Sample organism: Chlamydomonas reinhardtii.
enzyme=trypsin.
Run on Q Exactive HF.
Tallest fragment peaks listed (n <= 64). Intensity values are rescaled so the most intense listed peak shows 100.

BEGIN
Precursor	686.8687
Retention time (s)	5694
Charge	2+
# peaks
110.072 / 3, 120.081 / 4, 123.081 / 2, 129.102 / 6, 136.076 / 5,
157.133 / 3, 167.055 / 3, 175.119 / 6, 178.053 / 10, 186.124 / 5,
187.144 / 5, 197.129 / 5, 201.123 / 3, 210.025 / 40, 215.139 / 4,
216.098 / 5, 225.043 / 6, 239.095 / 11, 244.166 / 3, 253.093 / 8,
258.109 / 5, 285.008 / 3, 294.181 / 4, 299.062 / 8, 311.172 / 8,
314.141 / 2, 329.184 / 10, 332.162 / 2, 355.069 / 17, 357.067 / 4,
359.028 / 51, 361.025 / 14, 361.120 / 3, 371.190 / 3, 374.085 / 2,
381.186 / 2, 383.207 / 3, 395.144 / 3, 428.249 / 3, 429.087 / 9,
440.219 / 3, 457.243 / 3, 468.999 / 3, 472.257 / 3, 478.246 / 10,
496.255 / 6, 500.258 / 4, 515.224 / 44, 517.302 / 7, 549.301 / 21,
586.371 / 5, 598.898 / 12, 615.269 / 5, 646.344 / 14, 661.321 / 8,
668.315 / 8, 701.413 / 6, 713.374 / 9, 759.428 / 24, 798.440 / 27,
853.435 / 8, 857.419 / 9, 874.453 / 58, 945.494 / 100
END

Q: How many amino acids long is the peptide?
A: Residues: 12.

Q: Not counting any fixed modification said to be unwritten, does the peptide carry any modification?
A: None to report.

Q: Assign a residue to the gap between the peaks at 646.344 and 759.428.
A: For a gap of 113.084, the match is leucine or isoleucine (L/I), with residue mass 113.084.

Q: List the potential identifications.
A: ITNVADIEQELK (99%)

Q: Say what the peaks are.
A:
m/z 129.10: y1-H2O
m/z 187.14: a2
m/z 197.13: b2-H2O
m/z 215.14: b2
m/z 311.17: b3-H2O
m/z 329.18: b3
m/z 428.25: b4
m/z 517.30: y4
m/z 646.34: y5
m/z 759.43: y6
m/z 857.42: y7-NH3
m/z 874.45: y7
m/z 945.49: y8

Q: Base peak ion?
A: m/z 945.494: y8, the last 8 residues (ADIEQELK), charge 1+.

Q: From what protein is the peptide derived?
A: DnaJ-like protein (CHLRE_17g701500v5, A0A2K3CNY6), residues 406 to 417.